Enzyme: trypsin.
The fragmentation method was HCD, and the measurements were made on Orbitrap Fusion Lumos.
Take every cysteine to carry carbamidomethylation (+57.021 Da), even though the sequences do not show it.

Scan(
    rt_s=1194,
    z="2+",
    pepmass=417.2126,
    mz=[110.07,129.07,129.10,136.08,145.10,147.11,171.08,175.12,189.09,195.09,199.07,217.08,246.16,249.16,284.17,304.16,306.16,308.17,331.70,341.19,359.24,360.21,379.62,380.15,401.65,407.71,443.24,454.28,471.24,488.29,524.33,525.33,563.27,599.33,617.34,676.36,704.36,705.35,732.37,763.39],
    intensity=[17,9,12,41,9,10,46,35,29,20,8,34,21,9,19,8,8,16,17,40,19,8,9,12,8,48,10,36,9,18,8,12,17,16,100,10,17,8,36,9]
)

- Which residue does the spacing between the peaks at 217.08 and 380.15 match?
  gap=163.07; residue=tyrosine (Y); residue mass=163.06

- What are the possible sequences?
  1. TDYIGHK (0.99)

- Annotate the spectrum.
  110.07 = imm. H | 129.10 = y1-H2O | 136.08 = imm. Y | 147.11 = y1 | 189.09 = a2 | 195.09 = internal GH | 199.07 = b2-H2O | 217.08 = b2 | 284.17 = y2 | 308.17 = internal IGH | 341.19 = y3 | 380.15 = b3 | 454.28 = y4 | 471.24 = internal YIGH | 617.34 = y5 | 732.37 = y6